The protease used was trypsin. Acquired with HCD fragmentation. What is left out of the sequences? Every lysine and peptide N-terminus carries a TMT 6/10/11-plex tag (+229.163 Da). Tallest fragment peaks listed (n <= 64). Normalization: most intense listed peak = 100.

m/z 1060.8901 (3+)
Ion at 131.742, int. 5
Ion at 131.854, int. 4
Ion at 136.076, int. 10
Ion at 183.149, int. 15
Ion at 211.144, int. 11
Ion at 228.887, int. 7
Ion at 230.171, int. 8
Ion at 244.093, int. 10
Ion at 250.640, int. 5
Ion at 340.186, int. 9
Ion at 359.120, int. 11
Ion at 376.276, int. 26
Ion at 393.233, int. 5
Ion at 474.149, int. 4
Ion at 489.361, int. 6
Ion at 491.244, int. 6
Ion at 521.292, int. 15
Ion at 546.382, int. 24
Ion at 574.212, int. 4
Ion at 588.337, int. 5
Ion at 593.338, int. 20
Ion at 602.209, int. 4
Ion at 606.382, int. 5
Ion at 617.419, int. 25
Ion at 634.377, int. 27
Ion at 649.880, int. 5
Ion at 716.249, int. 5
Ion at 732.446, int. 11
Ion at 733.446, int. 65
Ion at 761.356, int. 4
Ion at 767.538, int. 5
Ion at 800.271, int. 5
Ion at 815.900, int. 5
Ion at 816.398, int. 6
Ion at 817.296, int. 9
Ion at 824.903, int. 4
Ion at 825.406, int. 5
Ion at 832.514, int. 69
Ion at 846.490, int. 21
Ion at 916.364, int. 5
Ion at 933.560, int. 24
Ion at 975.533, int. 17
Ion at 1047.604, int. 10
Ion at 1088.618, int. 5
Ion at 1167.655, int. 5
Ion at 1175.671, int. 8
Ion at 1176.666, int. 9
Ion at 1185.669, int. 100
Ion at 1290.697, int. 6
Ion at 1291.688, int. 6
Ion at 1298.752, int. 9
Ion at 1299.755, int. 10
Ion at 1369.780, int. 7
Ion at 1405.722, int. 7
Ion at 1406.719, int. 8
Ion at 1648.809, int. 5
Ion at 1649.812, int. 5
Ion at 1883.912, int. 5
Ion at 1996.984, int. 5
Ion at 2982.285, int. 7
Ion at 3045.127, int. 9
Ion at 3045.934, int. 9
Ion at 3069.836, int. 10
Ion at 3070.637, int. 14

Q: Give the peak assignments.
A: y(1) 376.28, y(2) 489.36, y(3) 546.38, y(4) 617.42, y(5) 732.45, y(6) 846.49, y(7) 975.53, y(8) 1088.62, y(9) 1185.67, y(9)^2+ 593.34, y(10) 1298.75, y(10)^2+ 649.88, y(11) 1369.78, b(1) 393.23, b(2) 521.29, b(3) 634.38, b(4) 733.45, b(5) 832.51, b(6) 933.56, b(7) 1047.60, b(8) 1175.67, b(9) 1290.70, b(10) 1405.72, b(12) 1648.81, y(9)-H2O 1167.66, a(3) 606.38, LP-CO internal 183.15, LP internal 211.14, QD internal 244.09, PLE internal 340.19, QDD internal 359.12, DDQD internal 474.15, imm(Y) 136.08, intact tag 230.17, b(8) M+1 1176.67, y(10) M+1 1299.76, b(10) M+1 1406.72, b(12) M+1 1649.81

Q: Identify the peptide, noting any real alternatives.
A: {"YQIVVTNQDDQDYALPLENDAGLK": "confident"}

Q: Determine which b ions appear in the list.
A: b1, b2, b3, b4, b5, b6, b7, b8, b9, b10 and b12.

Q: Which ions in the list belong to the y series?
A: y1, y2, y3, y4, y5, y6, y7, y8, y9, y10 and y11.

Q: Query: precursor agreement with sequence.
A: Calc. m/z 1060.8870, error +2.9 ppm.

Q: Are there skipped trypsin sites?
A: None were missed.